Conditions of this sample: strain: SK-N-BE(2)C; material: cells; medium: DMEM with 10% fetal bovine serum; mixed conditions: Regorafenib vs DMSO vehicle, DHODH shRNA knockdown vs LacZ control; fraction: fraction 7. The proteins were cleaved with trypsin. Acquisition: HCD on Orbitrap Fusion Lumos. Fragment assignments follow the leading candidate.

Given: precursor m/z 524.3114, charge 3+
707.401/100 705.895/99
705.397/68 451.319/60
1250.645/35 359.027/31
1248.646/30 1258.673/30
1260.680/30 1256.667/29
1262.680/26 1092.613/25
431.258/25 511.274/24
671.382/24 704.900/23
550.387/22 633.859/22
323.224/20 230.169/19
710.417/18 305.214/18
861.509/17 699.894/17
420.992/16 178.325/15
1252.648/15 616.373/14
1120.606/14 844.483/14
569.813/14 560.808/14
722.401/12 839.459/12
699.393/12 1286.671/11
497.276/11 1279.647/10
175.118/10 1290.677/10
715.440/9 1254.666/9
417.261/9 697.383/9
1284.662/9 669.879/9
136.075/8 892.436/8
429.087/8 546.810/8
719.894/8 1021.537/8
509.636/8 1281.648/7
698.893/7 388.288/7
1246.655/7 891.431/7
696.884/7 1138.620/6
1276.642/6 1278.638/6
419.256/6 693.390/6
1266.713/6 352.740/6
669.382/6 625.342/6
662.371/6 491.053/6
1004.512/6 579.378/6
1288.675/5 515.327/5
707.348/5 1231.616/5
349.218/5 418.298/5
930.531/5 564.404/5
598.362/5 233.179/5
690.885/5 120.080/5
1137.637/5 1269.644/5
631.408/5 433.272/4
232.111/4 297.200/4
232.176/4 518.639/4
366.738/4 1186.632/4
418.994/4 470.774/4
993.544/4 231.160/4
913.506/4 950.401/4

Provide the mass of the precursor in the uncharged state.
1569.912 Da, which is the difference m/z − 1.00728 multiplied by 3.

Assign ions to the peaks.
ion	m/z
b1^2+	231.16
whole tag	305.21
b4^2+	366.74
b5^2+	431.26
y1	451.32
b6^2+	511.27
b2-NH3	515.33
p-NH3^3+	518.64
y7-H2O^2+	546.81
y2	550.39
b7^2+	560.81
b3-NH3	616.37
y3-NH3	693.39
y3	710.42
b4-NH3	715.44
y4	839.46
b5-NH3	844.48
b5	861.51
a6	993.54
b6-NH3	1004.51
b6	1021.54
a7	1092.61
b7	1120.61

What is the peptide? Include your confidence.
1. (+304.21)-RATVEC(+57.02)VK(+304.21) 99%

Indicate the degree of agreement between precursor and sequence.
theoretical_mz=524.3125; error=-2.2 ppm.

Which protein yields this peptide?
Cold shock domain-containing protein E1 (CSDE1, O75534), residues 675 to 682.

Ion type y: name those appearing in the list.
y1, y2, y3 and y4.

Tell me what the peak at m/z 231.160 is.
That peak, m/z 231.160, is b1^2+: the first residue (R), charge 2+.